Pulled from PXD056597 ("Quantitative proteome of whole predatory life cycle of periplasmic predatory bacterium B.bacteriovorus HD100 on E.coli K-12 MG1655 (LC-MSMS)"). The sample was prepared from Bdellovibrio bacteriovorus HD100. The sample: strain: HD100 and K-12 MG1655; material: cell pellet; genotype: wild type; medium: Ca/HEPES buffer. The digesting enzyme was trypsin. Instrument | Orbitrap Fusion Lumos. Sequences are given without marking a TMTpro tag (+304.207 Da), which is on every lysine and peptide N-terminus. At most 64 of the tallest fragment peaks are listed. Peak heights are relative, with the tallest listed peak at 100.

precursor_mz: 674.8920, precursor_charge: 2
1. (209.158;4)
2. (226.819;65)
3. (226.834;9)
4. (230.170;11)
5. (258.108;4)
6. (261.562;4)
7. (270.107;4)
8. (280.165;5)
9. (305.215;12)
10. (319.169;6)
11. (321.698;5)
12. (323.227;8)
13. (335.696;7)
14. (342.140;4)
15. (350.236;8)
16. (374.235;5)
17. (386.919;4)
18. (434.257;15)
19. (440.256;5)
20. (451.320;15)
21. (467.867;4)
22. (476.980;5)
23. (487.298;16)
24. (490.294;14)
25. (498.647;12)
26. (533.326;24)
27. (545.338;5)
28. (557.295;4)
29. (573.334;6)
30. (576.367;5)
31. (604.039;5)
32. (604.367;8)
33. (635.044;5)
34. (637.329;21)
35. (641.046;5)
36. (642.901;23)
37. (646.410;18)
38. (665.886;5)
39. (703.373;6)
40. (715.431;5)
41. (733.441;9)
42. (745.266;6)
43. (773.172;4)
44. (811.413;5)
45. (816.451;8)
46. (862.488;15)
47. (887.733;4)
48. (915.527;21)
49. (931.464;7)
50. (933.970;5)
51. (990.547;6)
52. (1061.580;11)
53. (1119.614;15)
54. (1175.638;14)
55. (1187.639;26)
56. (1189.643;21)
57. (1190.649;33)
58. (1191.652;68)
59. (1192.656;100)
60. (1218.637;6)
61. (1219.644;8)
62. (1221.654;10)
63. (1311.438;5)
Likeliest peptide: EVLSEQALR [very strong]
Formula: C52[13C]7H102N14[15N]2O19 | Precursor mass error: +0.9 ppm | Intensity explained: 21% | Backbone bonds with an ion: 7 of 8 | Organism: Bdellovibrio bacteriovorus | Precursor neutral mass: 1347.769 Da | Residues the ladder does not order: L8-R9
Labelled peaks: 305.22 tag ion; 434.26 b1; 487.30 y4; 533.33 b2; 646.41 b3; 665.89 precursor-H2O^2; 703.37 y6; 715.43 b4-H2O; 733.44 b4; 816.45 y7; 862.49 b5; 915.53 y8; 990.55 b6; 1061.58 b7